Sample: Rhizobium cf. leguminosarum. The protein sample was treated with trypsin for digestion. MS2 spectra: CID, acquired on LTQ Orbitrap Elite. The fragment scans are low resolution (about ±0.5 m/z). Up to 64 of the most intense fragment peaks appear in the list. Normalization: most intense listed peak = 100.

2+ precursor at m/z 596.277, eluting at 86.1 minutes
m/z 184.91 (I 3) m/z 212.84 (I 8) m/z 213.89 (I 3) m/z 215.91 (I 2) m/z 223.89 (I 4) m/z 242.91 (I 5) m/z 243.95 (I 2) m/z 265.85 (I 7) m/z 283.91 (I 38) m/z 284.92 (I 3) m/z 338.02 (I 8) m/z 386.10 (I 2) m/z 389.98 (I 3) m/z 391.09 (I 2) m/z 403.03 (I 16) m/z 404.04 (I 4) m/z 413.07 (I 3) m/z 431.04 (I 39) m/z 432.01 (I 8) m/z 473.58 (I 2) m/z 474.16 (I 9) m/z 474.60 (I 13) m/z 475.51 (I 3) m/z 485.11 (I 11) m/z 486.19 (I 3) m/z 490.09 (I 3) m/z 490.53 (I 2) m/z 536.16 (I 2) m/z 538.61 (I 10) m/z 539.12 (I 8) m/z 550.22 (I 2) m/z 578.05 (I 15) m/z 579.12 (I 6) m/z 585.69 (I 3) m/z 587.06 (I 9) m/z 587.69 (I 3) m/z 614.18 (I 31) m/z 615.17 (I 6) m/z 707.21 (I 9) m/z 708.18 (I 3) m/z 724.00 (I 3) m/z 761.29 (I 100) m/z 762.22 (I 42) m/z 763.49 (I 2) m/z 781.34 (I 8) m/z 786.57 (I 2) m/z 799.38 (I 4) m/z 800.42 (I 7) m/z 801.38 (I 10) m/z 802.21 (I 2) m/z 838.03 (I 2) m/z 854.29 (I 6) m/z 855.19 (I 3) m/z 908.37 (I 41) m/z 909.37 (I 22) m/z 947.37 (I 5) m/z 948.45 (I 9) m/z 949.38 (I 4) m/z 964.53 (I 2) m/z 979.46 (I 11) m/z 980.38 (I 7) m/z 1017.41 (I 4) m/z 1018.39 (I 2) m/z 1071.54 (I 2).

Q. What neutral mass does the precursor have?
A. Take the m/z, subtract 1.00728, multiply what remains by 2, and you get 1190.539 Da.

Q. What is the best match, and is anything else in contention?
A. DPAFFEFYR (0.99)

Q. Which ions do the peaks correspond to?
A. 761.29 [y_5], 762.22 [y_5 isotope], 908.37 [y_6], 431.04 [b_4], 283.91 [b_3], 614.18 [y_4], 909.37 [y_6 isotope], 403.03 [a_4], 578.05 [b_5], 979.46 [y_7], 485.11 [y_3], 538.61 [y_8(2+)], 587.06 [parent-H2O(2+)], 707.21 [b_6], 212.84 [b_2], 432.01 [b_4 isotope], 338.02 [y_2], 980.38 [y_7 isotope], 265.85 [b_3-H2O], 579.12 [b_5 isotope], 615.17 [y_4 isotope], 854.29 [b_7], 1017.41 [b_8], 490.09 [y_7(2+)], 855.19 [b_7 isotope], 708.18 [b_6 isotope], 413.07 [b_4-H2O], 184.91 [a_2], 486.19 [y_3 isotope], 1018.39 [b_8 isotope], 550.22 [a_5]